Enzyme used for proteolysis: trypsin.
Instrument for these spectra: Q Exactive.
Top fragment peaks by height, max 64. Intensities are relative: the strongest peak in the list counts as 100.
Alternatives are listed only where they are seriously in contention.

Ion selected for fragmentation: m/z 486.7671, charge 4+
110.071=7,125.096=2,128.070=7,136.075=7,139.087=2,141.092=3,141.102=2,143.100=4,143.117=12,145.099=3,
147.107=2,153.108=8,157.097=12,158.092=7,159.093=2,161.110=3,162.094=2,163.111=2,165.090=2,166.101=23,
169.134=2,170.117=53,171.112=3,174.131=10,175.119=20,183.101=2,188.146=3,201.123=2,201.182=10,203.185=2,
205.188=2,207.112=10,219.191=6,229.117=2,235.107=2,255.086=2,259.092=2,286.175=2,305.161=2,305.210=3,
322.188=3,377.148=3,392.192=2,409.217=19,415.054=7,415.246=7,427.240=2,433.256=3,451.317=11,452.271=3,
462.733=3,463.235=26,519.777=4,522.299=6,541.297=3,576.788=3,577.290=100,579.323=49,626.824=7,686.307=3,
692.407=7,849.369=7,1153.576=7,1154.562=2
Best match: [iTRAQ8plex]-YGREDLDVLGLSFR
Match probability: 0.99
Backbone bonds with an ion: 9 of 13; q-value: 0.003
Ions assigned: [(136.075, "imm Y"), (143.117, "internal-LG-CO"), (158.092, "y1-NH3"), (171.112, "internal-LG"), (175.119, "y1"), (201.123, "internal-LS"), (207.112, "internal-SF-CO"), (229.117, "internal-DL"), (235.107, "internal-SF"), (305.161, "y2-NH3"), (305.210, "cleaved tag"), (322.188, "y2"), (392.192, "y3-NH3"), (409.217, "y3"), (463.235, "b5++"), (519.777, "b6++"), (522.299, "y4"), (577.290, "b7++"), (579.323, "y5"), (626.824, "b8++"), (692.407, "y6"), (1153.576, "b7")]